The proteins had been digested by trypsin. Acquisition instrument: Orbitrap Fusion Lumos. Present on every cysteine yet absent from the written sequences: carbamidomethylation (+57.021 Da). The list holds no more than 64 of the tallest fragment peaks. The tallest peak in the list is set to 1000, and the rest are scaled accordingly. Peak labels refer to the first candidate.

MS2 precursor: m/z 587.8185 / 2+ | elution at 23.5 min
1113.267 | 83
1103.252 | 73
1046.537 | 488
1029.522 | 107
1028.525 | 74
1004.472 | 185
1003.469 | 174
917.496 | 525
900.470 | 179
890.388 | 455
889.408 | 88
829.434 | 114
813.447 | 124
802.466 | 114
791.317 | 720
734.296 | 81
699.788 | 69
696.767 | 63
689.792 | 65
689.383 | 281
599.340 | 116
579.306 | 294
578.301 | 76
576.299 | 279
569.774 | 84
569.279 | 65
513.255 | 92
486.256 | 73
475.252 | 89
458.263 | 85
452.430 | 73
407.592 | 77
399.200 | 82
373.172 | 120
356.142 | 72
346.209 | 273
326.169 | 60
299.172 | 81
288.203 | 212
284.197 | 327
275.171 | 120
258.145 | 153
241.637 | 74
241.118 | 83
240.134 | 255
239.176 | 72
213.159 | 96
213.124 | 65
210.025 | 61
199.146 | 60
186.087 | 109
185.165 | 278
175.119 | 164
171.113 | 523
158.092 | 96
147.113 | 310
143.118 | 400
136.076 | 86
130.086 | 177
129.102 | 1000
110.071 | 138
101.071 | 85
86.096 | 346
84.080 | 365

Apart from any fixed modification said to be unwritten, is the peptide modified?
None to report.

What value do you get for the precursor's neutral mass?
(m/z − 1.00728) × 2 = 1173.622 Da.

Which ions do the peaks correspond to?
imm K-NH3 84.080; imm L/I 86.096; imm Q 101.071; y1-H2O 129.102; y1-NH3 130.086; y1 147.113; b2-H2O 240.134; b2-NH3 241.118; b2 258.145; y2 275.171; y3 346.209; b3-NH3 356.142; b3 373.172; a4 458.263; y4 475.252; b4 486.256; y5 576.299; prec-NH3^2 579.306; b5 599.340; y6 689.383; y7 802.466; b7 829.434; b8 900.470; y8 917.496; b9 1028.525; y9 1046.537

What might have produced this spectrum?
KEDILTEAQK, 99%